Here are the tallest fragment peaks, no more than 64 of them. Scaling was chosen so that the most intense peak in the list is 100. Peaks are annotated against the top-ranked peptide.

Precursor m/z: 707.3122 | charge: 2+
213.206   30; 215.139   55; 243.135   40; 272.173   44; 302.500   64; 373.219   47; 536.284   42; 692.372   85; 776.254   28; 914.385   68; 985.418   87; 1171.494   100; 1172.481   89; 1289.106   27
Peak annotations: {"a2": 215.139, "b2": 243.135, "y2": 272.173, "y3": 373.219, "y4": 536.284, "y6": 692.372, "y7": 914.385, "y8": 985.418, "y10": 1171.494}
Ranking:
#1 LEGEAC[+119.0041]GVYTPR | 0.90
Elemental formula: C58H92N16O21S2
Monoisotopic mass: 1412.6064 Da
Mass error: +2.4 ppm
Protein: Insulin-like growth factor-binding protein 2 (IGFBP2, P18065)
Order not shown by the fragments: L1-E2, G3-E4, G7-V8, P11-R12

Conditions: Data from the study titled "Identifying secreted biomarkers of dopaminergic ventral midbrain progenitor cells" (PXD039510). Species: Homo sapiens. Conditions of this sample: method: label-free LC-MS/MS, Q Exactive HF-X. Proteolysis: trypsin. The technique used to fragment the peptides was HCD.